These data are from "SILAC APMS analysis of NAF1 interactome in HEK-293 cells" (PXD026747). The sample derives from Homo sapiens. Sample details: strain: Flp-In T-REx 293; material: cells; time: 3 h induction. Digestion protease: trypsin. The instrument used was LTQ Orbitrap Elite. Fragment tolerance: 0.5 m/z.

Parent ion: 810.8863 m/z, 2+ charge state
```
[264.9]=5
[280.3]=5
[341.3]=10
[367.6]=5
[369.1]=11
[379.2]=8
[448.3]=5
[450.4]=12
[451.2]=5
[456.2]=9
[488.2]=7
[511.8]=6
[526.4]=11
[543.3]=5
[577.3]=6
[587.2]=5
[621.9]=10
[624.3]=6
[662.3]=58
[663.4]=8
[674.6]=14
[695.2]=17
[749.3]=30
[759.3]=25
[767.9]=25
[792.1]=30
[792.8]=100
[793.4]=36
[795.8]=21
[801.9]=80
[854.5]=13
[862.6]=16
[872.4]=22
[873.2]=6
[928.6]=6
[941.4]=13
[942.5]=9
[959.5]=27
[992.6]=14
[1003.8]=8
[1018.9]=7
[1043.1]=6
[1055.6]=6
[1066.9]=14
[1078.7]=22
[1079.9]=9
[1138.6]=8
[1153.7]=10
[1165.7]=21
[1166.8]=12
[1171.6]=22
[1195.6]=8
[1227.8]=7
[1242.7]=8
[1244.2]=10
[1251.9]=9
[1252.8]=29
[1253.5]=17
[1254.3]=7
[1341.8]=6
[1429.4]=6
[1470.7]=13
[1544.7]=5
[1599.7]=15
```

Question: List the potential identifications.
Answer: SSGHSSSELSPDAVEK[Label:2H(4)]
Est. probability: 0.99
Competing matches: -

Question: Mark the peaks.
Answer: 280.3: y2; 341.3: a4; 369.1: b4; 379.2: y3; 450.4: y4; 456.2: b5; 543.3: b6; 621.9: b13++; 662.3: y6; 663.4: y6 isotope; 749.3: y7; 759.3: b8; 767.9: y15++; 801.9: p-H2O++; 854.5: b9-H2O; 862.6: y8; 872.4: b9; 873.2: b9 isotope; 941.4: b10-H2O; 942.5: b10-H2O isotope; 959.5: b10; 1078.7: y10; 1153.7: b12-H2O; 1165.7: y11; 1166.8: y11 isotope; 1171.6: b12; 1242.7: b13; 1252.8: y12; 1341.8: b14; 1470.7: b15

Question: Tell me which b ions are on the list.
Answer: b4, b5, b6, b8, b9, b10, b12, b13, b14 and b15.

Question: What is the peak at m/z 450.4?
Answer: You are looking at y4 at m/z 450.4, which corresponds to the last 4 residues (AVEK), charge 1+.